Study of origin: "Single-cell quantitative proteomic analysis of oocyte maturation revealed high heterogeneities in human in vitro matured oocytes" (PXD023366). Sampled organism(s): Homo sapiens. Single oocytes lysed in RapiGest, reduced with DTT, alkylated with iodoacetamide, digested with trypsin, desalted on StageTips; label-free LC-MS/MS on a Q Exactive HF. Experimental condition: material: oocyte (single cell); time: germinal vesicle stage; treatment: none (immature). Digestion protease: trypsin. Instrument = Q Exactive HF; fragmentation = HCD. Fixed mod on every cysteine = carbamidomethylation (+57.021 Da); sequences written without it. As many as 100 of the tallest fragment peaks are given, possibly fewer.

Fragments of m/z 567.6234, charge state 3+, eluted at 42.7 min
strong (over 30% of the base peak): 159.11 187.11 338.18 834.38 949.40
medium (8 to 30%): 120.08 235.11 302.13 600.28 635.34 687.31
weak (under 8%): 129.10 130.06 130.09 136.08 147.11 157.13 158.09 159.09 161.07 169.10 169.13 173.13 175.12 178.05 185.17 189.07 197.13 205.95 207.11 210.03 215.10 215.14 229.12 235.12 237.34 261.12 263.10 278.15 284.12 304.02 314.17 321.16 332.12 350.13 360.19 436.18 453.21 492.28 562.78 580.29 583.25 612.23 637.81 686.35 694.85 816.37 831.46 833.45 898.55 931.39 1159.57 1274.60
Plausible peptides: {"VDVLDSGDSAHLTLMK": "90%"}
Mods: none
Matched intensity: 12%
Bond coverage: 7 of 15
Protein: Glycogenin-1 (GYG1, P46976)
Position in protein: 61-76
Measured neutral mass: 1699.848 Da
Specificity: one end was not made by the enzyme
Peak annotations:
| m/z | ion |
|---|---|
| 147.11 | y1 |
| 278.15 | y2 |
| 492.28 | y4 |
| 1159.57 | y11 |
| 580.29 | y11(2+) |
| 1274.60 | y12 |
| 637.81 | y12(2+) |
| 215.10 | b2 |
| 314.17 | b3 |
| 129.10 | y1-H2O |
| 130.09 | y1-NH3 |
| 261.12 | y2-NH3 |
| 187.11 | a2 |